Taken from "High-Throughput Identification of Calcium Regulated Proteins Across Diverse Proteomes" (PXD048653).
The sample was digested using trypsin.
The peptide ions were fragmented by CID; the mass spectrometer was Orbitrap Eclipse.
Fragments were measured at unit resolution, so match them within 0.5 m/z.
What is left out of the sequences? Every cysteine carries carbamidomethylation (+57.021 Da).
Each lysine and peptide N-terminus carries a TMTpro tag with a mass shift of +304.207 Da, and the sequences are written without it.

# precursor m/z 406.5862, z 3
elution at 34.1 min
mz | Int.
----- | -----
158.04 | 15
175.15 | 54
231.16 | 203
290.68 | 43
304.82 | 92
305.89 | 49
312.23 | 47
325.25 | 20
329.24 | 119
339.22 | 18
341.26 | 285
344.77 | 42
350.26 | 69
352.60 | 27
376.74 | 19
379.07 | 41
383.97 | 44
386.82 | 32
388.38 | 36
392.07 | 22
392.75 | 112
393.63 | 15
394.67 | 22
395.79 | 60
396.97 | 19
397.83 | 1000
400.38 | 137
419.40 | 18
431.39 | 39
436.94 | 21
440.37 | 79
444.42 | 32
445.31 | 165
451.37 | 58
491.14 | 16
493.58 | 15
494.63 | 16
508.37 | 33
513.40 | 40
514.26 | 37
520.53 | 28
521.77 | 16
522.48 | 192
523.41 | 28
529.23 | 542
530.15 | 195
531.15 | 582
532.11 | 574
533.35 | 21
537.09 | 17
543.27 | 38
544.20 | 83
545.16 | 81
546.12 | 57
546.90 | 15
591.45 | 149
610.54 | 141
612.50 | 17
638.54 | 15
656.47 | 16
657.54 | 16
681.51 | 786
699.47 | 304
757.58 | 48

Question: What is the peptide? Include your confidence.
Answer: RFPLAPGR
P(correct): 99%
Competing matches: none found

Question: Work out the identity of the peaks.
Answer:
| m/z | ion |
|---|---|
| 175.15 | y1 |
| 231.16 | b1++ |
| 304.82 | b2++ |
| 312.23 | y3-NH3 |
| 329.24 | y3 |
| 400.38 | y4 |
| 445.31 | b5++ |
| 513.40 | y5 |
| 522.48 | b7++ |
| 591.45 | b2-NH3 |
| 610.54 | y6 |
| 757.58 | y7 |